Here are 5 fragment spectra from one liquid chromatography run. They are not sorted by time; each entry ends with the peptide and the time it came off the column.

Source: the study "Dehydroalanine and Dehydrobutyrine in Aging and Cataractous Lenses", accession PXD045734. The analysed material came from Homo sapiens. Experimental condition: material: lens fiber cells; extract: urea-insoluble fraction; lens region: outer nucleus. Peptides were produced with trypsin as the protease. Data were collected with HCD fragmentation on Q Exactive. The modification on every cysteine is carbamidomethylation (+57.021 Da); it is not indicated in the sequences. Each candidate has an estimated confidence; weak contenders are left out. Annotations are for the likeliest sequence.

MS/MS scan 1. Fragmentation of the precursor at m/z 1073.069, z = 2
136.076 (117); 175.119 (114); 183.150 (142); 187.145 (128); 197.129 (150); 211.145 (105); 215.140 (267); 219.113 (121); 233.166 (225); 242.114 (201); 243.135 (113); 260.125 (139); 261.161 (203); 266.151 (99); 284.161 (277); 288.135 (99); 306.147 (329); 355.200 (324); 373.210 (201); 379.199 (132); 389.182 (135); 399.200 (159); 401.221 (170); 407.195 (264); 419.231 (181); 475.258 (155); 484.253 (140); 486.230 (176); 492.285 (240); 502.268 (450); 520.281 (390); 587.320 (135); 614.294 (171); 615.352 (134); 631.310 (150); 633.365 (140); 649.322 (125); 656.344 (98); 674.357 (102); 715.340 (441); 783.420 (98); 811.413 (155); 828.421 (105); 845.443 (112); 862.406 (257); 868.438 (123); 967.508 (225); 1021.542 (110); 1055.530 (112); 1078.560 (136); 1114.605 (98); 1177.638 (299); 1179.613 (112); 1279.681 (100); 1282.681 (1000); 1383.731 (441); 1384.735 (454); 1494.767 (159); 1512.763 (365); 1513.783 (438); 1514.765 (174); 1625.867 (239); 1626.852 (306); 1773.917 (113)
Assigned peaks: {"183.150": "PI-CO internal", "187.145": "a2+", "197.129": "b2-H2O+", "211.145": "PI internal", "215.140": "b2+", "219.113": "AF internal", "233.166": "FI-CO internal", "242.114": "TSA-H2O internal", "243.135": "IE internal", "260.125": "TSA internal", "261.161": "FI internal", "284.161": "b3-H2O+", "288.135": "SAF-H2O internal", "306.147": "SAF internal", "355.200": "b4-H2O+", "373.210": "b4+", "399.200": "y4+", "407.195": "TSAF internal", "419.231": "SAFI internal", "486.230": "y5+", "492.285": "a5+", "502.268": "b5-H2O+", "520.281": "b5+", "587.320": "PLFTQ internal", "614.294": "y6+", "615.352": "b6-H2O+", "633.365": "b6+", "674.357": "PLFTQS internal", "715.340": "y7+", "845.443": "b8-H2O+", "862.406": "y8+", "1055.530": "y10-NH3+", "1282.681": "y12+", "1383.731": "y13+", "1384.735": "y13+ 13C", "1494.767": "y14-H2O+", "1512.763": "y14+", "1625.867": "y15+"}
First choice: LTSAFIETPIPLFTQSHGVS [confident]
Retention time: 52.0 min

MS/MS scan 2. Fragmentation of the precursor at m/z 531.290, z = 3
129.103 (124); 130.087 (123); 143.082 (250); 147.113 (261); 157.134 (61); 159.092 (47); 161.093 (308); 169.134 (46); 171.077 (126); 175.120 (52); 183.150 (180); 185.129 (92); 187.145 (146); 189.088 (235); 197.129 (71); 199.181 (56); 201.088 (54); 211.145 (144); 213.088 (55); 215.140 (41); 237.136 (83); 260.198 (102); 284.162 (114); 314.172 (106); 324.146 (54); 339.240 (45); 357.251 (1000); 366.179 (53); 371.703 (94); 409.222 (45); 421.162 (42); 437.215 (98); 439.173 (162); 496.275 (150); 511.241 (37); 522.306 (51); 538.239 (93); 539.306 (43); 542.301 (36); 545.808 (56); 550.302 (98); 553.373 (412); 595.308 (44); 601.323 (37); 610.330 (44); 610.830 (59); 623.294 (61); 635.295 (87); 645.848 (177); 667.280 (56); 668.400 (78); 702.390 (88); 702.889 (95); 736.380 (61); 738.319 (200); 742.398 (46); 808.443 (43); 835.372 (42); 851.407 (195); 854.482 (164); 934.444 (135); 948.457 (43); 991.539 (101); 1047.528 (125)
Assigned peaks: {"129.103": "y1-H2O+", "130.087": "y1-NH3+", "147.113": "y1+", "157.134": "LA-CO internal", "159.092": "Imm-W", "161.093": "a2+", "169.134": "PV-CO internal", "171.077": "b2-H2O+", "183.150": "PL-CO internal", "185.129": "LA internal", "187.145": "TL-CO internal", "189.088": "b2+", "197.129": "PV internal", "201.088": "AE internal", "211.145": "PL internal", "213.088": "DP internal", "215.140": "TL internal", "237.136": "VH internal", "260.198": "y2+", "284.162": "b3-H2O+", "314.172": "LAE internal", "324.146": "HW internal", "339.240": "y3-H2O+", "357.251": "y3+", "366.179": "EVH internal", "437.215": "AEVH internal", "439.173": "HWD internal", "496.275": "y8++", "511.241": "b9-H2O++", "538.239": "VHWD internal", "545.808": "y9++", "553.373": "y5+", "601.323": "b6+", "610.330": "y10++", "610.830": "y10++ 13C", "645.848": "y11++", "668.400": "y6+", "702.390": "y12++", "702.889": "y12++ 13C", "854.482": "y7+", "991.539": "y8+"}
First choice: STLAEVHWDPVPLK [confident]
Retention time: 42.6 min

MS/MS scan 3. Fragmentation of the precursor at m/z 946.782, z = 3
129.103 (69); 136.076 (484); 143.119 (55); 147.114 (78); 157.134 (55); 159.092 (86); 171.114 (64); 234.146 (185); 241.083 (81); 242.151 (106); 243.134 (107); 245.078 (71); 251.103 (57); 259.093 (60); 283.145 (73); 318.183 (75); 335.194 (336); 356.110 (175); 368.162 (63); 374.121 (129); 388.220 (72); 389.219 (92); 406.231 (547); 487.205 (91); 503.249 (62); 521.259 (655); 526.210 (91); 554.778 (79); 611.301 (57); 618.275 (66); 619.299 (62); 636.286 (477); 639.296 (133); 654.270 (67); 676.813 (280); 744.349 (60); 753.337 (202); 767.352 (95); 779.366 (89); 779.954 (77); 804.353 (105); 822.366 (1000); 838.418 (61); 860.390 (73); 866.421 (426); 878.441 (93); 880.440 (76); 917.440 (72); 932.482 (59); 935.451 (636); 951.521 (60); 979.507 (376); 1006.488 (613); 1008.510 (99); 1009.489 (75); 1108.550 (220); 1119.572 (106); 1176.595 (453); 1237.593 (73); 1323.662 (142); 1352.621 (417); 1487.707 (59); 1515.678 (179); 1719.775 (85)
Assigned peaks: {"129.103": "y1-H2O+", "136.076": "Imm-Y", "143.119": "GL-CO internal", "147.114": "y1+", "171.114": "GL internal", "234.146": "y2+", "241.083": "EE-H2O internal", "242.151": "GLA internal", "243.134": "LE internal", "245.078": "ED internal", "259.093": "EE internal", "318.183": "FGL internal", "335.194": "y3+", "356.110": "EED-H2O internal", "368.162": "YFG internal", "374.121": "EED internal", "388.220": "y4-H2O+", "389.219": "FGLA internal", "406.231": "y4+", "487.205": "LEED internal", "503.249": "y5-H2O+", "521.259": "y5+", "526.210": "b4+", "554.778": "b9++", "611.301": "a5+", "618.275": "y6-H2O+", "619.299": "b10++", "636.286": "y6+", "639.296": "b5+", "676.813": "b11++", "753.337": "b6+", "804.353": "y7-H2O+", "822.366": "y7+", "860.390": "b14++", "866.421": "b7+", "917.440": "y8-H2O+", "935.451": "y8+", "979.507": "b8+", "1006.488": "y9+", "1108.550": "b9+", "1119.572": "y10+", "1176.595": "y11+", "1237.593": "b10+", "1323.662": "y12+", "1352.621": "b11+", "1515.678": "b12+", "1719.775": "b14+"}
First choice: VCEHLNLLEEDYFGLAIWDN[Deamidated]ATSK [confident]
Retention time: 54.5 min

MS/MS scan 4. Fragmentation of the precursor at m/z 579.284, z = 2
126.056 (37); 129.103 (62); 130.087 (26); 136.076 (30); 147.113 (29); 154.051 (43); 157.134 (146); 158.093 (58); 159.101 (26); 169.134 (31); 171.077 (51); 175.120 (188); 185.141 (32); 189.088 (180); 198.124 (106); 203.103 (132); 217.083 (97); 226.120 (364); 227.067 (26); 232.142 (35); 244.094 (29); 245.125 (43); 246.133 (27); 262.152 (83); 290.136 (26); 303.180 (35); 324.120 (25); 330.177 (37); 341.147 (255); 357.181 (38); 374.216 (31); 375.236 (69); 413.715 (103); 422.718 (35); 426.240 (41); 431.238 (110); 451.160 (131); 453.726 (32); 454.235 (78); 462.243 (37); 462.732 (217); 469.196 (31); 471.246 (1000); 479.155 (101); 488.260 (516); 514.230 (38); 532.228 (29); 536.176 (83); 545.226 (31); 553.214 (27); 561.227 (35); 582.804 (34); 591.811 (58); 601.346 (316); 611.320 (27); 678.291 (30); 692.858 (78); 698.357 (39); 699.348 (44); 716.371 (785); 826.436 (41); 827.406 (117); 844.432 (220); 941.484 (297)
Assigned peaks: {"158.093": "y1-NH3+", "175.120": "y1+", "189.088": "a2+", "198.124": "PQ-CO internal", "217.083": "b2+", "226.120": "PQ internal", "232.142": "y2+", "244.094": "QN[Deamidated] internal", "303.180": "y3+", "341.147": "PQN[Deamidated] internal", "357.181": "QN[Deamidated]L internal", "374.216": "y4+", "422.718": "y9++", "431.238": "y5+", "454.235": "PQN[Deamidated]L internal", "462.732": "y10-NH3++", "471.246": "y10++", "488.260": "y6+", "601.346": "y7+", "699.348": "y8-NH3+", "716.371": "y8+", "827.406": "y9-NH3+", "844.432": "y9+", "941.484": "y10+"}
First choice: SEPQN[Deamidated]LGGAAGR [confident]
Retention time: 24.6 min

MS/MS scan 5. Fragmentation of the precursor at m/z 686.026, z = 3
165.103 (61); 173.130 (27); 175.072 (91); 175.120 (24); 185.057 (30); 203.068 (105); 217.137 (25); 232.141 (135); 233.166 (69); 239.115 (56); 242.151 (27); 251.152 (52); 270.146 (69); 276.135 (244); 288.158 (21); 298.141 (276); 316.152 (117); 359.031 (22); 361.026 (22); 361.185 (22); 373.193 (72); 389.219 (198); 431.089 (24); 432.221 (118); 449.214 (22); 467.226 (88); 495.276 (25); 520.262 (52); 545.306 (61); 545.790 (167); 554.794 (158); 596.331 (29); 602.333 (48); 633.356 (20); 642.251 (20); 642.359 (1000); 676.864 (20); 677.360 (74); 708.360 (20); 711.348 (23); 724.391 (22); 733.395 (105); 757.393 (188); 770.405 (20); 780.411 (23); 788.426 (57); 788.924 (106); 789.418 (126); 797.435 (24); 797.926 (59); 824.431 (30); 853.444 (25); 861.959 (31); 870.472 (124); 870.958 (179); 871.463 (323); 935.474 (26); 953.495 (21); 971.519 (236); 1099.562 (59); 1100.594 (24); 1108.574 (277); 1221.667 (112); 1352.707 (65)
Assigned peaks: {"175.072": "a2+", "175.120": "y1+", "185.057": "b2-H2O+", "203.068": "b2+", "232.141": "y2+", "239.115": "HT internal", "242.151": "QL internal", "251.152": "IH internal", "276.135": "FQ internal", "288.158": "a3+", "298.141": "b3-H2O+", "316.152": "b3+", "361.185": "y3+", "373.193": "QLM internal", "389.219": "IFQ internal", "432.221": "y4+", "467.226": "HTLD internal", "495.276": "LMIH internal", "520.262": "FQLM internal", "545.306": "y5+", "545.790": "y10-H2O++", "554.794": "y10++", "602.333": "y11-H2O++", "642.359": "y6+", "676.864": "y12++", "724.391": "y13-H2O++", "733.395": "y13++", "757.393": "y7+", "788.426": "y14-H2O++", "788.924": "y14-NH3++", "797.435": "y14++", "853.444": "y8-NH3+", "861.959": "y15-H2O++", "870.472": "y8+", "870.958": "y15++", "871.463": "y15++ 13C", "971.519": "y9+", "1108.574": "y10+", "1221.667": "y11+", "1352.707": "y12+"}
First choice: N[Deamidated]SIFQLMIHTLDPLAEGR [confident]
Retention time: 64.8 min